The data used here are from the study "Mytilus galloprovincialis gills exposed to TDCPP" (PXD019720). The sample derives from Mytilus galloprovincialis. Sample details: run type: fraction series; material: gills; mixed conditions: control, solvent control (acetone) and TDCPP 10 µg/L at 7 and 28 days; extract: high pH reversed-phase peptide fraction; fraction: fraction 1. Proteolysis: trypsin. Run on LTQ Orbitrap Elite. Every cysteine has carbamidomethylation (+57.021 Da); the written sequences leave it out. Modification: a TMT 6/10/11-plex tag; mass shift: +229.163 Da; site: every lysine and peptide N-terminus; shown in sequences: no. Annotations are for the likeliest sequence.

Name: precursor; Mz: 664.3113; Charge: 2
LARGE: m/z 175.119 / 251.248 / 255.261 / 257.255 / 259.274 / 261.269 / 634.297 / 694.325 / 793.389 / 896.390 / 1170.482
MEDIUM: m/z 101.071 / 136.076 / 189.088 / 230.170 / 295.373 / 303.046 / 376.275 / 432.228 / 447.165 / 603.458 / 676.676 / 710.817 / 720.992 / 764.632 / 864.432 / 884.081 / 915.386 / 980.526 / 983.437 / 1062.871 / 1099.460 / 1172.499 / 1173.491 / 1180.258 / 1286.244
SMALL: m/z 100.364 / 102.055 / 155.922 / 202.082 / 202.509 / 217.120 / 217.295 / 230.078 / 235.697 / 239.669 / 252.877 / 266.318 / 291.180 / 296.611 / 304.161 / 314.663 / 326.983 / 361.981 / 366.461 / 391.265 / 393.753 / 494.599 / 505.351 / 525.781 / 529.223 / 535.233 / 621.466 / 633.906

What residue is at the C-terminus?
R = arginine.

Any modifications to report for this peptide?
Negative.

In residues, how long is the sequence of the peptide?
It has 9 residues.

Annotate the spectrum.
175.119: y1 | 304.161: y2 | 535.233: y4 | 634.297: y5 | 896.390: y7 | 432.228: b2 | 694.325: b4 | 793.389: b5 | 864.432: b6 | 447.165: y3-NH3 | 102.055: imm(E) | 230.170: tag ion

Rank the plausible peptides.
SDFDVACER [99%]

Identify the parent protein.
Lysophospholipid hydrolase (MGAL_10B082708, A0A8B6DMU1), residues 267 to 275.

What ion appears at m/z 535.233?
That peak, m/z 535.233, is y4: the last 4 residues (ACER), charge 1+.

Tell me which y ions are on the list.
y1, y2, y4, y5 and y7.

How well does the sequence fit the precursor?
The computed m/z is 664.3111; the error is therefore +0.3 ppm.